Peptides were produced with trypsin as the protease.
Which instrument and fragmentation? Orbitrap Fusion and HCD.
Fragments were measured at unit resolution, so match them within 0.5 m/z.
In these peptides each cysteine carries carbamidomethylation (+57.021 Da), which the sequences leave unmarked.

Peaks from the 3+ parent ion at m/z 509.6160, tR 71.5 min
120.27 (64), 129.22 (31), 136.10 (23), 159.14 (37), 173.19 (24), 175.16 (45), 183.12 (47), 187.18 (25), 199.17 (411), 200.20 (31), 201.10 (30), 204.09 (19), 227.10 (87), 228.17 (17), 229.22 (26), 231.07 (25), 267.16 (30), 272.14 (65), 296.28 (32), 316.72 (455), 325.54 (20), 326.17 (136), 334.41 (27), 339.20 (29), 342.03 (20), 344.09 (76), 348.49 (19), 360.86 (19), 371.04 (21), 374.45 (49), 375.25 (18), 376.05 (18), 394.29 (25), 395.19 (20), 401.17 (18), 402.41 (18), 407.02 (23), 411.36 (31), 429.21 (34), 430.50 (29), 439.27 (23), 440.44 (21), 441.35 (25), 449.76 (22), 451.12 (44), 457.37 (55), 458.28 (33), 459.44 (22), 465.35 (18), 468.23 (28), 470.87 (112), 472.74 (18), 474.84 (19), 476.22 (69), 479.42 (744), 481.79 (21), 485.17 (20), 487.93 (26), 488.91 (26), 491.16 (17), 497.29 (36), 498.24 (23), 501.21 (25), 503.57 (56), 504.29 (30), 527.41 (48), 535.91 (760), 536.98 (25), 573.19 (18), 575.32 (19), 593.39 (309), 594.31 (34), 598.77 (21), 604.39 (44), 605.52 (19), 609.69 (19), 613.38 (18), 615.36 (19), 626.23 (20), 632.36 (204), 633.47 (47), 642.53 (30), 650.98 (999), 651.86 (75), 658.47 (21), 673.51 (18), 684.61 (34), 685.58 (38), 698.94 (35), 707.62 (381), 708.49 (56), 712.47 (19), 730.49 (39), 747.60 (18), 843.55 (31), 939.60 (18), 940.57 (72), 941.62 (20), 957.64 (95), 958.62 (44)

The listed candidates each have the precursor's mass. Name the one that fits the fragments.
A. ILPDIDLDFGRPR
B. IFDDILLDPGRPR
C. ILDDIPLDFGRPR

C, which is ILDDIPLDFGRPR.

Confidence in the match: confident
Assigned peaks:
| m/z | ion |
|---|---|
| 175.16 | y1 |
| 199.17 | a2 |
| 227.10 | b2 |
| 272.14 | y2 |
| 316.72 | y5^2+ |
| 457.37 | b4 |
| 479.42 | y8^2+ |
| 535.91 | y9^2+ |
| 593.39 | y10^2+ |
| 632.36 | y5 |
| 633.47 | y5 M+1 |
| 650.98 | y11^2+ |
| 707.62 | y12^2+ |
| 957.64 | y8 |
| 958.62 | y8 M+1 |